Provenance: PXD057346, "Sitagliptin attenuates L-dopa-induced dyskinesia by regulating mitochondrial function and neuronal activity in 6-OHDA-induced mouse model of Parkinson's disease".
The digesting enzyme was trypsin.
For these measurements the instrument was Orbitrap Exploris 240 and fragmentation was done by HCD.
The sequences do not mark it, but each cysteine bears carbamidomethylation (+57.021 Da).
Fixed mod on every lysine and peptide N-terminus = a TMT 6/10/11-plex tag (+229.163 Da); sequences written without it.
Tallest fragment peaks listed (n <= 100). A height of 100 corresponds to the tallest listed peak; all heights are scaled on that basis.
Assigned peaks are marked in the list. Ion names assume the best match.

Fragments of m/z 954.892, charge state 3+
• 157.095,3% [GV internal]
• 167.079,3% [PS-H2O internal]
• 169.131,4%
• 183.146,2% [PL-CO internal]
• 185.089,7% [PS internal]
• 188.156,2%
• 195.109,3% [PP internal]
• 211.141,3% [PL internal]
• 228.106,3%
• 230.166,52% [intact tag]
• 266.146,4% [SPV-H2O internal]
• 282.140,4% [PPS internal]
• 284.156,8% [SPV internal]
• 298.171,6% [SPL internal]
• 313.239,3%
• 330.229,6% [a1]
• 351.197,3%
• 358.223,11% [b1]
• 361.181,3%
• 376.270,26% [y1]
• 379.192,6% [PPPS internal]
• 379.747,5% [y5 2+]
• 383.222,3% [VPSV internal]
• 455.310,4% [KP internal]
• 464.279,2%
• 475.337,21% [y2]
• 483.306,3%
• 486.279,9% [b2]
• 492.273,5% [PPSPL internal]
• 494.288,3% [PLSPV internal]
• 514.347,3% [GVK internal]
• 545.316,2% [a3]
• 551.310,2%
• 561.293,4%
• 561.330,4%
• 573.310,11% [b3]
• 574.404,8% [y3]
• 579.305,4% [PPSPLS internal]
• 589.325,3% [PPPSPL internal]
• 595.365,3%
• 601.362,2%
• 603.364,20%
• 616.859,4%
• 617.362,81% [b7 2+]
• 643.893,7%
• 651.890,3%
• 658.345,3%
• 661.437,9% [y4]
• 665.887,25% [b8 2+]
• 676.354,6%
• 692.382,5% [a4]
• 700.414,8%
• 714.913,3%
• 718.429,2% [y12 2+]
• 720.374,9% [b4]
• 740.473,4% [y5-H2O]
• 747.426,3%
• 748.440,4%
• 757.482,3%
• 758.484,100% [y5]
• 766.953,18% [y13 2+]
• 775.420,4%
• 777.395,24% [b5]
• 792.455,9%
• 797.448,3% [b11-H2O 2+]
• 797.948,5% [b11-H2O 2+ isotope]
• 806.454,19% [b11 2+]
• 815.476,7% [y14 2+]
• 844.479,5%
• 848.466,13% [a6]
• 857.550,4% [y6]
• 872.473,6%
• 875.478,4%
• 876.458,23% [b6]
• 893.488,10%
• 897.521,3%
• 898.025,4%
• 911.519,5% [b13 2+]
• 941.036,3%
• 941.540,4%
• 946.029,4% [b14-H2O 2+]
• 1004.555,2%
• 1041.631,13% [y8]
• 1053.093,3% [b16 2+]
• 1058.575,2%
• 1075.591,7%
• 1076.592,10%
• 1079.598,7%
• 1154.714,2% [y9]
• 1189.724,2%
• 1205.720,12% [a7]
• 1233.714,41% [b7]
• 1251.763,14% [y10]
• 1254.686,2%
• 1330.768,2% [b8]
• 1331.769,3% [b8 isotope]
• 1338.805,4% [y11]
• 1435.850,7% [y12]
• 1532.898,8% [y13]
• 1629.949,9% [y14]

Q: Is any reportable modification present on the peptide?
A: Nope.

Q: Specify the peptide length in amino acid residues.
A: A total of 21 residues.

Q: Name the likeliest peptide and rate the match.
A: QQSFGVKPPPSPLSPVPSVVK (99%)

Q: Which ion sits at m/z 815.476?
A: m/z 815.476 = y14 2+; the last 14 residues (PPPSPLSPVPSVVK), charge 2+.

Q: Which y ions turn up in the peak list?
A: y1, y2, y3, y4, y5, y6, y8, y9, y10, y11, y12, y13 and y14.